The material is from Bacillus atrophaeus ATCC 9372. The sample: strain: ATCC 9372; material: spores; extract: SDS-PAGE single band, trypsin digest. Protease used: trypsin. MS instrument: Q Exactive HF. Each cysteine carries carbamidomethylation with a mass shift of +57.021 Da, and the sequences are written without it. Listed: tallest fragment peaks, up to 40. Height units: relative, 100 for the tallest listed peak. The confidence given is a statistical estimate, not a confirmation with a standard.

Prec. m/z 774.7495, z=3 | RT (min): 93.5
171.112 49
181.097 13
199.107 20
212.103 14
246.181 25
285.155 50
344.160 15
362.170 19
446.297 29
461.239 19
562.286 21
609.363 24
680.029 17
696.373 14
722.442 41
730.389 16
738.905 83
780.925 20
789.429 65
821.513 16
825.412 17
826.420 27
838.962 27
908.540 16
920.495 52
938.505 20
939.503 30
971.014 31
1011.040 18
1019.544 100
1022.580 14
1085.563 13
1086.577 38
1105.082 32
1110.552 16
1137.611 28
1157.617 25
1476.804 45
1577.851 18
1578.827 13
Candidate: LGNPTYVTPNKDNSVLYSIVK
How sure: confident, 99%
Lower-ranked matches: none close
Modifications: none
Molecular formula: C105H168N26O33
Mass error: -0.0 ppm
Bond coverage: 16 of 20
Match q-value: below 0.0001
Protein: 6-phosphogluconolactonase (BATR1942_04190, A0ABN3Z899)
Position in protein: 40-60
Species: Bacillus atrophaeus
Order not fixed by the main ion series: P9-K11, S18-I19, V20-K21
Ion assignments: 171.11 -> b2, 181.10 -> internal PT-H2O, 199.11 -> internal PT, 212.10 -> internal NP, 246.18 -> y2, 285.16 -> b3, 344.16 -> internal PTY-H2O, 362.17 -> internal PTY, 446.30 -> y4, 461.24 -> internal PTYV, 562.29 -> internal PTYVT, 609.36 -> y5, 680.03 -> y18^3, 722.44 -> y6, 730.39 -> y13-NH3^2, 738.91 -> y13^2, 780.93 -> y14-NH3^2, 789.43 -> y14^2, 821.51 -> y7, 838.96 -> y15^2, 908.54 -> y8, 920.50 -> y16^2, 971.01 -> y17^2, 1011.04 -> y18-NH3^2, 1019.54 -> y18^2, 1022.58 -> y9, 1105.08 -> y20^2, 1137.61 -> y10, 1476.80 -> y13, 1577.85 -> y14